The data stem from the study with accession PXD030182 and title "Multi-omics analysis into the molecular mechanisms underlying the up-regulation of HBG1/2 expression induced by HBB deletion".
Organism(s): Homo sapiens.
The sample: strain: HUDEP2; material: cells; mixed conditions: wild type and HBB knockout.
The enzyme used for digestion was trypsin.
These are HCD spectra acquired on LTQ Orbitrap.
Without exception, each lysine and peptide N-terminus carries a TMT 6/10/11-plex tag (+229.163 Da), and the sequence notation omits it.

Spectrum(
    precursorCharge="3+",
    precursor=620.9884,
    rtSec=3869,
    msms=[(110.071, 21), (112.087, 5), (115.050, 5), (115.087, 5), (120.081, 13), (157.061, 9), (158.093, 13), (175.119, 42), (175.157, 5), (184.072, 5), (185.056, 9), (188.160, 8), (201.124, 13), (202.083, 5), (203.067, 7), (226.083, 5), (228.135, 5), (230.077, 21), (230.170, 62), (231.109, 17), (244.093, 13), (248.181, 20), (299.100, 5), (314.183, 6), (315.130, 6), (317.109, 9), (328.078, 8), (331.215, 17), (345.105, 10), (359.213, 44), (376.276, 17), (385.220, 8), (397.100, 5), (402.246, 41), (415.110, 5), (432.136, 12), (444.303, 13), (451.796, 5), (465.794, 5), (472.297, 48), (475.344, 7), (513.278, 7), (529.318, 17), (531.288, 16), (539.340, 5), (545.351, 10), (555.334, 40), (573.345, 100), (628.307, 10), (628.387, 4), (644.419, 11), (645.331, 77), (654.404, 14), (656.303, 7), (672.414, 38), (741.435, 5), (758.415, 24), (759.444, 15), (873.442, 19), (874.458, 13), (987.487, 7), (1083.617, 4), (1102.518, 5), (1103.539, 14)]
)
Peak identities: 175.12 = y1 +R, 402.25 = y4 +AGV, 531.29 = y5 +E, 645.33 = y6 +N, 758.42 = y7 +I, 873.44 = y8 +D, 987.49 = y9 +N, 1102.52 = y10 +N(deam), 359.21 = b1 +E, 472.30 = b2 +L, 573.35 = b3 +T, 672.41 = b4 +V, 759.44 = b5 +S, 1103.54 = b8 +N(deam)ND, 158.09 = y1-NH3, 314.18 = y3-NH3, 385.22 = y4-NH3, 513.28 = y5-H2O, 628.31 = y6-NH3, 555.33 = b3-H2O, 654.40 = b4-H2O, 741.44 = b5-H2O, 444.30 = a2, 545.35 = a3, 644.42 = a4, 185.06 = int. SN(deam)-H2O, 201.12 = int. TV, 202.08 = int. N(deam)N-CO, 203.07 = int. SN(deam), 226.08 = int. NE-H2O, 228.14 = int. IN, 230.08 = int. N(deam)N, 244.09 = int. NE, 299.10 = int. SN(deam)N-H2O, 315.13 = int. NEA, 317.11 = int. SN(deam)N, 345.11 = int. N(deam)ND, 432.14 = int. SN(deam)ND, 112.09 = immonium R-NH3, 230.17 = cleaved tag
Top candidate: ELTVSN(deam)NDINEAGVR - good, 95%; or ELTVSNN(deam)DINEAGVR - speculative, 5%
PTMs: deamidation on N6 | Chemical formula: C74[13C]4H130N21[15N]O30 | Precursor mass error: +0.3 ppm | Bonds covered: 12 of 14 | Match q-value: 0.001 | Measured neutral mass: 1859.943 Da